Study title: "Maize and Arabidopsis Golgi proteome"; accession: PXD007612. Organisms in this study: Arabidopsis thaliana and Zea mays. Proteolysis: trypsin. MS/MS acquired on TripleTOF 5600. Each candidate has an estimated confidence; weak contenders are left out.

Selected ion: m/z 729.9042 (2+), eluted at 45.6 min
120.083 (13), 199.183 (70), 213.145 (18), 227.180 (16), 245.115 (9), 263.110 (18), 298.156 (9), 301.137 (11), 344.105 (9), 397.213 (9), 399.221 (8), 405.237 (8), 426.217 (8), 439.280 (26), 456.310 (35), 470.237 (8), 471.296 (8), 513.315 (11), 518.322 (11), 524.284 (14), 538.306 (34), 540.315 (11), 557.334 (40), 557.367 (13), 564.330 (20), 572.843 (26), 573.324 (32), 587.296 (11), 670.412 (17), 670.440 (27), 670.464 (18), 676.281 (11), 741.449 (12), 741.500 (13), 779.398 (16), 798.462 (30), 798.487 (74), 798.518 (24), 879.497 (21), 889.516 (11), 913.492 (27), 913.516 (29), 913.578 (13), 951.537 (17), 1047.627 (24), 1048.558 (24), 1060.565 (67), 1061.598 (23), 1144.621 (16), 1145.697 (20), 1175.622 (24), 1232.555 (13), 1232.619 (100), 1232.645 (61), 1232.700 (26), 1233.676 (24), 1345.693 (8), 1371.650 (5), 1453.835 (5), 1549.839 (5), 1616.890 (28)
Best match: IIGDFDGALTPLAR [high]
PTMs: none; Monoisotopic mass: 1457.7878 Da; Bonds covered: 10 of 13; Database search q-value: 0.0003; Precursor neutral mass: 1457.794 Da
Peaks accounted for: 1232.619: y12 | 798.487: y8 | 199.183: a2 | 1060.565: y10 | 557.334: y5 | 456.310: y4 | 913.516: y9 | 439.280: y4-17 | 1175.622: y11 | 670.412: y6 | 227.180: b2 | 120.083: imm. F | 741.449: y7 | 540.315: y5-17 | 399.221: b4 | 1345.693: y13